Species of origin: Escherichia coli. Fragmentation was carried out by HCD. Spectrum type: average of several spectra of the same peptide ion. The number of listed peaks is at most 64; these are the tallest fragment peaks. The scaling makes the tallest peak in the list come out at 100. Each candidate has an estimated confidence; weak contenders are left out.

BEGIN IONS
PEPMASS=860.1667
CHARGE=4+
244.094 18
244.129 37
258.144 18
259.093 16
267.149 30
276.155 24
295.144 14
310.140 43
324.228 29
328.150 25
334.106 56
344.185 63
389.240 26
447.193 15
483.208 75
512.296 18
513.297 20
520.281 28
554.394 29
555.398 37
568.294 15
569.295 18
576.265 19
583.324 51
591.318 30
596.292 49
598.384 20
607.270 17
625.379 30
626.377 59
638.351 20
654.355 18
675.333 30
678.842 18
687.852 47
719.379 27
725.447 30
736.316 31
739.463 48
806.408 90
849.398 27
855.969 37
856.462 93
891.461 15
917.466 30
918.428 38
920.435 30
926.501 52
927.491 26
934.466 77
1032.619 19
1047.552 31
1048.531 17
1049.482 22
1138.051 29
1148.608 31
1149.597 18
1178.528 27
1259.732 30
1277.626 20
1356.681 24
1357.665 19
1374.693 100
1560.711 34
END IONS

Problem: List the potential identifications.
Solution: AFLDEVDQLSQQNISM(ox)DLPETLQSQAMLEK
Probability correct: 0.99
Next best: none close

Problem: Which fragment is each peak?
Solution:
806.408 → y7
934.466 → y8
344.185 → int ETL
687.852 → y12²⁺
310.140 → int PET-H2O
918.428 → b8
1148.608 → y10
1047.552 → y9
675.333 → b6
591.318 → y5
520.281 → y4
719.379 → y6
389.240 → y3
328.150 → int PET
276.155 → y2
1277.626 → y11
576.265 → b5
678.842 → y12-H2O²⁺
569.295 → int PETLQ
1149.597 → y10+i
258.144 → y2-H2O

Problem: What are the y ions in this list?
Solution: y2, y3, y4, y5, y6, y7, y8, y9, y10, y11 and y12.

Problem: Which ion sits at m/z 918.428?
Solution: The ion observed at m/z 918.428 is b8. It represents the first 8 residues (AFLDEVDQ), charge 1+.

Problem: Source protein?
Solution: Protein HemX (hemX, P09127), residues 326 to 355.

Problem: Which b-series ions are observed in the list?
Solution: b5, b6 and b8.